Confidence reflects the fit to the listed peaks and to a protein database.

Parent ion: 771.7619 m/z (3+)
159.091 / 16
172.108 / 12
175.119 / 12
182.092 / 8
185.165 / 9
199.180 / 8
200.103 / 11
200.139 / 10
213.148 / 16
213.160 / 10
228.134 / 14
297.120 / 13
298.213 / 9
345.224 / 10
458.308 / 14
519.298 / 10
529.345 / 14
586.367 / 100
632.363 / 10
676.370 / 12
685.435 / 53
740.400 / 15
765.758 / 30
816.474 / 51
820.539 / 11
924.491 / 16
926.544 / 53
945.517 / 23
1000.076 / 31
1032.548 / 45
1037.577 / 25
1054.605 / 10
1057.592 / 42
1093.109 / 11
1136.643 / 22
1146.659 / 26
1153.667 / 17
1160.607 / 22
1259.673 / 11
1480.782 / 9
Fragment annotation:
ion	m/z
y(1)	175.119
y(3)	345.224
y(4)	458.308
y(5)	529.345
y(6)	586.367
y(7)	685.435
y(8)	816.474
y(9)	945.517
y(10)	1032.548
y(11)	1160.607
y(12)	1259.673
y(17)^2	926.544
y(18)^2	1000.076
y(19)^2	1057.592
y(20)^2	1093.109
b(2)	200.103
b(9)	1054.605
b(10)	1153.667
b(2)-H2O	182.092
b(3)-H2O	297.120
b(8)-NH3	924.491
b(9)-NH3	1037.577
b(10)-NH3	1136.643
b(11)-H2O^2	632.363
b(12)-NH3^2	676.370
b(13)-NH3	1480.782
b(13)-H2O^2	740.400
a(2)	172.108
precursor-H2O^3	765.758
LV-CO internal	185.165
VQ-CO internal	200.139
LV internal	213.160
VQ internal	228.134
AII internal	298.213
Peptide: QADFPLRILVQSEMVGAIIGR (99%)
Mods: none
Chemical formula: C103H173N29O29S
From protein: IGF-II mRNA-binding protein, isoform L (Imp, M9NF14)
Protein positions: 140-160
Order taken from the database: P5-L9, I19-G20

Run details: Organism: Drosophila melanogaster. The proteins were cleaved with trypsin. Spectra were acquired by HCD fragmentation; the instrument was Orbitrap Eclipse.